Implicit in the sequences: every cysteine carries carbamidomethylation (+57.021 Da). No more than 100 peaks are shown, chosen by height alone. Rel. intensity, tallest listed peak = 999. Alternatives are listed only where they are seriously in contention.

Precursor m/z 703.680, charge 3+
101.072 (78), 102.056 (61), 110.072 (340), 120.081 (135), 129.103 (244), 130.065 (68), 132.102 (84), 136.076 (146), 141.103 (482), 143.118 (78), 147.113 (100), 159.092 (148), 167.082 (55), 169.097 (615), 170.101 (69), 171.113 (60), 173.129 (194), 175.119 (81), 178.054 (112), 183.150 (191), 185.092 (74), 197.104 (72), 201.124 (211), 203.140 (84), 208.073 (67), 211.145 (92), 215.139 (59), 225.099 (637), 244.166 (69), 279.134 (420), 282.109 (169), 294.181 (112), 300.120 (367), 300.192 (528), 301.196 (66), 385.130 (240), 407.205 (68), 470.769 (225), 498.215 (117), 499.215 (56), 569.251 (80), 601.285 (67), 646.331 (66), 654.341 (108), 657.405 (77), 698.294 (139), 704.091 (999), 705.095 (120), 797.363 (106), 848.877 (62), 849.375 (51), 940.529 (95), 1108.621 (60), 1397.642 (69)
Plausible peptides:
* SHCIAEVKEDDLPSDLPAL (confidence 0.99)
Chemical formula: C90H145N23O33S
Calculated mass: 2108.0096 Da
Intensity explained: 36%
Cleavages seen: 11 of 18
Precursor neutral mass: 2108.018 Da
What each peak is:
132.102 y1
203.140 y2
300.192 y3
225.099 b2
385.130 b3
498.215 b4
569.251 b5
698.294 b6
797.363 b7
1397.642 b12
848.877 b15++
197.104 a2
282.109 int. PSD-H2O
300.120 int. PSD
102.056 immonium E
110.072 immonium H
301.196 y3 isotope
499.215 b4 isotope
849.375 b15++ isotope

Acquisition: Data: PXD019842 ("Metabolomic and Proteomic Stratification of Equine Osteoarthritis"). Organism(s): Equus caballus. Cleaved with trypsin. Measured on Q Exactive.